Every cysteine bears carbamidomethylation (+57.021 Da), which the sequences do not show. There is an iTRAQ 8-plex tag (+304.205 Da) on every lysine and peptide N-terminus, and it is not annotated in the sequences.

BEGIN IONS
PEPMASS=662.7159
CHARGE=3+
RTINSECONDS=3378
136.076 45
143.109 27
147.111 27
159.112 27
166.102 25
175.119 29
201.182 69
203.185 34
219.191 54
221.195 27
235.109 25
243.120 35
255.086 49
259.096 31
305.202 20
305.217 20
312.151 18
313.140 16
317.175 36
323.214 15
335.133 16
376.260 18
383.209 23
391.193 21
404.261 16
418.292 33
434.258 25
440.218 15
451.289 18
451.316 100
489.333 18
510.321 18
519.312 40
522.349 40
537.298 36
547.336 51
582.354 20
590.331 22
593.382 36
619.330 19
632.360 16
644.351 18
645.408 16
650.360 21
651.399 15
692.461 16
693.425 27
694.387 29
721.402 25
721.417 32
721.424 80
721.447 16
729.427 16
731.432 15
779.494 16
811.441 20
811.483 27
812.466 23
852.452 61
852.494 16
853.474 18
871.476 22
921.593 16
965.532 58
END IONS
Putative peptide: MTIAMLLESVAAK
Probability correct: 99%
Modified residues: only the fixed ones
Formula: C74[13C]14H156N20[15N]2O24S2
Matched intensity: 27%
Cleavages seen: 9 of 12
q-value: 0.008
Neutral mass: 1985.126 Da
Residues whose order the peaks leave open: M1-T2, I3-A4, L7-E8
Identified fragments: 451.32 = y1, 522.35 = y2, 593.38 = y3, 692.46 = y4, 779.49 = y5, 537.30 = b2, 721.42 = b4, 852.45 = b5, 965.53 = b6, 632.36 = b3-18, 693.43 = a4

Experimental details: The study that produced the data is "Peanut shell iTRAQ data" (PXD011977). The biological source of the sample is Arachis hypogaea. The sample: run type: fraction series; material: shell; extract: high-pH reversed-phase peptide fraction; itraq channels: mixed treatment conditions. The digestion used trypsin. Instrument = TripleTOF 5600.